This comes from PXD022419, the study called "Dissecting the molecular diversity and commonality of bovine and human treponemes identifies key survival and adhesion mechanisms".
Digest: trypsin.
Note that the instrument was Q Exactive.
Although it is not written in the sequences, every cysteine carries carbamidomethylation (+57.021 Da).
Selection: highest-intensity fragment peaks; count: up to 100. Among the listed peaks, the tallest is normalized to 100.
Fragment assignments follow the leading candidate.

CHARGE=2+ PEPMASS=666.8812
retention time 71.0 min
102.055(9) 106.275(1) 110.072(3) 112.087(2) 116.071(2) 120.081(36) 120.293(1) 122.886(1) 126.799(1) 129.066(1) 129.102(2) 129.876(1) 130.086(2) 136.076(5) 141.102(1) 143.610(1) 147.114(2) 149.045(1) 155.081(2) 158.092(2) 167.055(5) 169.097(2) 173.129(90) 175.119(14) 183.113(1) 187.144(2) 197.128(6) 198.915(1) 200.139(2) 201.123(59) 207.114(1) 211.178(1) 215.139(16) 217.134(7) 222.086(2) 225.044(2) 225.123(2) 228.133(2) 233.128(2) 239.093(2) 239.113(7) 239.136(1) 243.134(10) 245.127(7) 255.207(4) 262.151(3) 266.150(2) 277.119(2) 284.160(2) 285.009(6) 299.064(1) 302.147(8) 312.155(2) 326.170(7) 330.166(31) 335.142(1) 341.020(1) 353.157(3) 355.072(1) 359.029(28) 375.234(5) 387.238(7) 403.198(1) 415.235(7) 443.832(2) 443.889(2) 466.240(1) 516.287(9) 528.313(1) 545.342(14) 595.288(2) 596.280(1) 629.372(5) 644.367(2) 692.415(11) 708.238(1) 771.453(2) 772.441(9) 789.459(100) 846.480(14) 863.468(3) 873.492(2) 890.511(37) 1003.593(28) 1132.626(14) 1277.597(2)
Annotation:
- 175.119: y1 +R
- 262.151: y2 +S
- 375.234: y3 +L
- 545.342: y5 +GI
- 692.415: y6 +F
- 789.459: y7 +P
- 890.511: y8 +T
- 1003.593: y9 +I
- 1132.626: y10 +E
- 201.123: b2 +SL
- 330.166: b3 +E
- 158.092: y1-NH3
- 245.127: y2-NH3
- 528.313: y5-NH3
- 771.453: y7-H2O
- 772.441: y7-NH3
- 873.492: y8-NH3
- 183.113: b2-H2O
- 312.155: b3-H2O
- 173.129: a2
- 187.144: int(IT-CO)
- 197.128: int(IT-H2O)
- 215.139: int(IT)
- 225.123: int(LE-H2O)
- 243.134: int(LE)
- 403.198: int(TPFG)
- 415.235: int(PFGI)
- 102.055: imm E
- 112.087: imm R-NH3
- 120.081: imm F
Best hit: SLEITPFGILSR
Estimated probability: 99%
PTMs: none
Formula: C61H101N15O18
Theoretical neutral mass: 1331.7449 Da
Precursor error: +2.2 ppm
Cleavages seen: 9 of 11
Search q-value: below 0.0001
Order not fixed by the main ion series: S1-L2, G8-I9
Likely interfering peptide: THNLEPYFESFINNLR/3 at m/z 665.33, with b2 239.113, b3 353.157, b4 466.240, y4 516.287, b5 595.288, y5 629.372